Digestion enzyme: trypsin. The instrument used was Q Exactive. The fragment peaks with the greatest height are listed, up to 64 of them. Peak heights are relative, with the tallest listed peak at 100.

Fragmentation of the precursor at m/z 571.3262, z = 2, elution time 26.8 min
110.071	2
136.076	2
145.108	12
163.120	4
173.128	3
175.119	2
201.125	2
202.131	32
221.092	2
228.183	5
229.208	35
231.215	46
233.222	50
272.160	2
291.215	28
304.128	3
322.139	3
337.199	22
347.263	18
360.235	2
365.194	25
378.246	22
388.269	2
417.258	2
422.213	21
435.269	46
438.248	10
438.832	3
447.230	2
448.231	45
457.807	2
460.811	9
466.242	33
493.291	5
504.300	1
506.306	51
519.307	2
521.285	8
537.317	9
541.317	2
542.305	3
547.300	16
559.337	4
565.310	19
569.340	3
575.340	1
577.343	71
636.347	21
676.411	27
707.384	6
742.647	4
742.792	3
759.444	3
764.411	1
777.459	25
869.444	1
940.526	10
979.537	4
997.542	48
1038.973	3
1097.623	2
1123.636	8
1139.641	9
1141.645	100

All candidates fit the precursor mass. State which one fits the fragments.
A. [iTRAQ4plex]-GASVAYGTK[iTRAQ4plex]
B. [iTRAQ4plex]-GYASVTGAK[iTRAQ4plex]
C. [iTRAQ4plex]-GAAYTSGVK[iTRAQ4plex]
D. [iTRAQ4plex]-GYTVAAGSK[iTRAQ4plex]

(D)
b and y ions with a match: 3 for A, 5 for B, 3 for C and 15 for D.

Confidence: 99%
Marked peaks: {"291.22": "y1", "378.25": "y2", "435.27": "y3", "506.31": "y4", "577.34": "y5", "676.41": "y6", "777.46": "y7", "940.53": "y8", "202.13": "b1", "365.19": "b2", "466.24": "b3", "565.31": "b4", "636.35": "b5", "707.38": "b6", "764.41": "b7", "360.24": "y2-H2O", "417.26": "y3-H2O", "559.34": "y5-H2O", "759.44": "y7-H2O", "448.23": "b3-H2O", "547.30": "b4-H2O", "337.20": "a2", "438.25": "a3", "537.32": "a4", "1141.65": "precursor", "173.13": "internal TV-CO", "201.13": "internal TV", "272.16": "internal TVA", "136.08": "immonium Y", "145.11": "cleaved tag"}